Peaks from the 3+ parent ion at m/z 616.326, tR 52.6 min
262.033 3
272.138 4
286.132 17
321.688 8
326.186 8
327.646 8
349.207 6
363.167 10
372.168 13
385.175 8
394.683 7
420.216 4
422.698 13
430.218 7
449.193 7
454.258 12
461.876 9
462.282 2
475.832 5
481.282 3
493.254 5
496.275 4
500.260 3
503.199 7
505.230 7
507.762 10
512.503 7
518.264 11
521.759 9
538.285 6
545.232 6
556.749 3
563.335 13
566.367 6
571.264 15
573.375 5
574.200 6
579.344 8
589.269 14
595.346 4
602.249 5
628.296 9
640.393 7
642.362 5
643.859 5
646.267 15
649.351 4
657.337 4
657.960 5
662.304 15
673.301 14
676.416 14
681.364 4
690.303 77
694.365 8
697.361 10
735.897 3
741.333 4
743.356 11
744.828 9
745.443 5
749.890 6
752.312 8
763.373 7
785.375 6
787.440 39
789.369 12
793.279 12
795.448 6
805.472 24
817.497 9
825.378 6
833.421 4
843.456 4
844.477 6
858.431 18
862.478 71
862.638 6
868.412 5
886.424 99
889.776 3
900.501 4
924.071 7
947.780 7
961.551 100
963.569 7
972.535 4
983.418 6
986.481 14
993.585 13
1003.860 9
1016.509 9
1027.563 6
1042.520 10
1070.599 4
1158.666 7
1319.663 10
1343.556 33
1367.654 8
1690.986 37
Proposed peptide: DRESTTPVVGEITLTTK 0.99
Formula: C78H135N21O30
Cleavages seen: 9 of 16
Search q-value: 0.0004
Measured neutral mass: 1845.956 Da
Stretches of unproven order: D1-R2, E3-T5, P7-V8, T13-L14, T15-K17
Fragment assignments: 272.138 b2, 286.132 b5-H2O^2, 349.207 y3, 385.175 b7-H2O^2, 481.282 y9^2, 493.254 b9^2, 521.759 b10^2, 563.335 y5, 579.344 y11^2, 589.269 b5, 595.346 int PVVGEI, 676.416 y6, 690.303 b6, 749.890 b14^2, 805.472 y7, 844.477 y8-H2O, 858.431 a8, 862.478 y8, 868.412 b8-H2O, 886.424 b8, 961.551 y9, 1042.520 b10, 1367.654 b13-H2O

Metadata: For digestion, trypsin was used. Spectra were acquired on timsTOF Pro.